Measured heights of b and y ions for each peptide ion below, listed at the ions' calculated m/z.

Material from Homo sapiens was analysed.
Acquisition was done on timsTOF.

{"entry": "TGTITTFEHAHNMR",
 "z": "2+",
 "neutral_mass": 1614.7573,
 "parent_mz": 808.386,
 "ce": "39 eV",
 "mz": [260.1241, 306.1594, 373.2082, 420.2024, 474.2558, 557.2613, 575.3035, 628.2984, 722.3719, 765.3573, 851.4146, 894.3999, 988.4734, 1041.4683, 1059.5105, 1142.5160, 1196.5695, 1243.5637, 1356.6477],
 "intensity": [50, 19, 73, 100, 24, 66, 18, 79, 26, 58, 29, 63, 27, 55, 13, 32, 12, 18, 17],
 "ann": ["b3+", "y2+", "b4+", "y3+", "b5+", "y4+", "b6+", "y5+", "b7+", "y6+", "b8+", "y7+", "b9+", "y8+", "b10+", "y9+", "b11+", "y10+", "y11+"]}

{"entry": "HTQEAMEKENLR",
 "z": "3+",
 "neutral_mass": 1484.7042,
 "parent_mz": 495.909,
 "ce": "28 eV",
 "mz": [248.6112, 284.1297, 288.2030, 330.1954, 367.1725, 394.7167, 402.2459, 414.1713, 460.2369, 478.2188, 495.7555, 496.2150, 531.2885, 567.2521, 599.7615, 624.3061, 659.3835, 674.8299, 698.2927, 788.4261, 827.3352, 919.4666, 990.5037, 1119.5463],
 "intensity": [24, 69, 22, 74, 45, 70, 40, 23, 33, 25, 18, 40, 77, 63, 50, 53, 98, 85, 72, 100, 31, 34, 19, 23],
 "ann": ["b4++", "b5++", "y2+", "y5++", "b3+", "y6++", "y3+", "b7++", "y7++", "b8++", "y8++", "b4+", "y4+", "b5+", "b10++", "y10++", "y5+", "y11++", "b6+", "y6+", "b7+", "y7+", "y8+", "y9+"]}

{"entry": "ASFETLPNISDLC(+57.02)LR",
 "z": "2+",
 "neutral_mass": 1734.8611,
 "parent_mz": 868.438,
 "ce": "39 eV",
 "mz": [288.2030, 306.1448, 435.1874, 448.2337, 536.2351, 561.3177, 649.3192, 676.3447, 746.3719, 763.3767, 860.4149, 876.4608, 973.4989, 990.5037, 1087.5564, 1200.6405, 1301.6882, 1430.7308],
 "intensity": [49, 30, 31, 17, 78, 24, 68, 12, 18, 33, 24, 37, 20, 12, 100, 30, 11, 18],
 "ann": ["y2+", "b3+", "b4+", "y3+", "b5+", "y4+", "b6+", "y5+", "b7+", "y6+", "b8+", "y7+", "b9+", "y8+", "y9+", "y10+", "y11+", "y12+"]}

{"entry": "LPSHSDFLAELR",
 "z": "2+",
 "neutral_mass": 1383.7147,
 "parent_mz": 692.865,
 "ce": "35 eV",
 "mz": [288.2030, 417.2456, 435.2350, 488.2827, 522.2671, 601.3668, 637.2940, 748.4352, 784.3624, 863.4622, 897.4465, 950.4942, 968.4836, 1087.5531, 1097.5262, 1174.5851],
 "intensity": [14, 24, 32, 25, 29, 26, 51, 33, 52, 100, 30, 30, 17, 16, 26, 21],
 "ann": ["y2+", "y3+", "b4+", "y4+", "b5+", "y5+", "b6+", "y6+", "b7+", "y7+", "b8+", "y8+", "b9+", "y9+", "b10+", "y10+"]}

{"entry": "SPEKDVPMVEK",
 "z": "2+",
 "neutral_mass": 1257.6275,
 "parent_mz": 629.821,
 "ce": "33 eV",
 "mz": [276.1554, 314.1347, 375.2238, 442.2296, 506.2643, 557.2566, 603.3171, 656.3250, 702.3855, 753.3777, 817.4124, 884.4182, 945.5074, 983.4866, 1074.5499],
 "intensity": [49, 32, 64, 23, 44, 67, 52, 47, 100, 38, 36, 30, 57, 27, 31],
 "ann": ["y2+", "b3+", "y3+", "b4+", "y4+", "b5+", "y5+", "b6+", "y6+", "b7+", "y7+", "b8+", "y8+", "b9+", "y9+"]}

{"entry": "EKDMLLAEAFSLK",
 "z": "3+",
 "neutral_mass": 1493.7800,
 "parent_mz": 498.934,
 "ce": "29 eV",
 "mz": [247.6523, 260.1969, 283.1708, 309.1518, 494.2973, 504.2122, 565.3344, 617.2963, 694.3770, 765.4141, 801.4175, 930.4601],
 "intensity": [86, 60, 65, 74, 45, 32, 62, 85, 24, 100, 20, 68],
 "ann": ["y4++", "y2+", "y5++", "b5++", "y4+", "b4+", "y5+", "b5+", "y6+", "y7+", "b7+", "b8+"]}

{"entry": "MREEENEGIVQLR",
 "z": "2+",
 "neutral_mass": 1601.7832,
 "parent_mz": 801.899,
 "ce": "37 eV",
 "mz": [546.2341, 685.4355, 918.3622, 928.5211, 975.3836, 1057.5636, 1088.4677, 1428.6787],
 "intensity": [70, 100, 57, 56, 35, 53, 79, 56],
 "ann": ["b4+", "y6+", "b7+", "y8+", "b8+", "y9+", "b9+", "b12+"]}

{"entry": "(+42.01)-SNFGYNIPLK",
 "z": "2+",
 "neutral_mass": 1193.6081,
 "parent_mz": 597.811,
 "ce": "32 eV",
 "mz": [244.0928, 260.1969, 357.2496, 391.1612, 448.1827, 470.3337, 584.3766, 725.2889, 747.4399, 804.4614, 838.3730, 951.5298],
 "intensity": [41, 42, 100, 28, 31, 45, 45, 31, 41, 30, 29, 24],
 "ann": ["b2+", "y2+", "y3+", "b3+", "b4+", "y4+", "y5+", "b6+", "y6+", "y7+", "b7+", "y8+"]}

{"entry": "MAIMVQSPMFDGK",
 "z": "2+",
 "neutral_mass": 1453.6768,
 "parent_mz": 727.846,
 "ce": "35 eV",
 "mz": [203.0849, 316.1689, 319.1612, 447.2094, 466.2296, 546.2778, 597.2701, 674.3364, 694.3229, 761.3685, 781.3549, 909.4135, 989.4617, 1008.4819, 1136.5302, 1139.5223, 1252.6064, 1323.6436],
 "intensity": [8, 63, 14, 24, 26, 34, 32, 27, 73, 17, 73, 37, 10, 100, 11, 68, 22, 17],
 "ann": ["b2+", "b3+", "y3+", "b4+", "y4+", "b5+", "y5+", "b6+", "y6+", "b7+", "y7+", "y8+", "b9+", "y9+", "b10+", "y10+", "y11+", "y12+"]}

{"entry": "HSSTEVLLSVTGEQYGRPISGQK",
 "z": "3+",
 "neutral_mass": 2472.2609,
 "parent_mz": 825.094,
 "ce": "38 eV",
 "mz": [225.0982, 321.1481, 434.2322, 542.2205, 577.8062, 629.3617, 754.3730, 816.3992, 867.4570, 954.4891, 1005.5476, 1071.5449, 1125.0923, 1164.0850, 1168.6083, 1468.7278, 1606.8184],
 "intensity": [60, 87, 70, 28, 49, 37, 47, 49, 30, 29, 40, 73, 100, 51, 67, 62, 43],
 "ann": ["b2+", "b6++", "b8++", "b5+", "b11++", "y6+", "b7+", "b15++", "b8+", "b9+", "y9+", "b20++", "y21++", "b22++", "y22++", "b14+", "y15+"]}